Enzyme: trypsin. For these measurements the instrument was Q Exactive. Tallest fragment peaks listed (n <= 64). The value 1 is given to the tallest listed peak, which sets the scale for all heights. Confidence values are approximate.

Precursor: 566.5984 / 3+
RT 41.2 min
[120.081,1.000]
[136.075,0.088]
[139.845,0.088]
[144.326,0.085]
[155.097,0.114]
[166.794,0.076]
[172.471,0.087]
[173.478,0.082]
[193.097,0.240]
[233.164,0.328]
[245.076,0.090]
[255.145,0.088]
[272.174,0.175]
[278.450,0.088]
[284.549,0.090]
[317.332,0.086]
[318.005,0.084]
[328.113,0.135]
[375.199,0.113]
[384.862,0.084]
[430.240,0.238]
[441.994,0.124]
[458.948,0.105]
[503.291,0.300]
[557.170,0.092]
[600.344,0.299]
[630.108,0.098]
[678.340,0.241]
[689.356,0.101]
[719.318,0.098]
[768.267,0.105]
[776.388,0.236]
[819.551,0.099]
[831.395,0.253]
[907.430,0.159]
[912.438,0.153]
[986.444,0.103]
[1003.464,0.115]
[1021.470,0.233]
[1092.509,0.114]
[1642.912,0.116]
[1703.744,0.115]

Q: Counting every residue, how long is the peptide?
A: Its length is 15 residues.

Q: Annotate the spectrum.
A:
503.291  y4
689.356  y6 +AD
776.388  y7 +S
907.430  y8 +M
1021.470  y9 +N
1092.509  y10 +A
719.318  y13^2 +DET
1003.464  y9-18
233.164  a2
120.081  immonium F

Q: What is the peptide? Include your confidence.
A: FLDETANMSADERAK (prob. 99%)

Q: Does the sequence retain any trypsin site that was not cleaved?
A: Yes; the enzyme missed 1, after R13.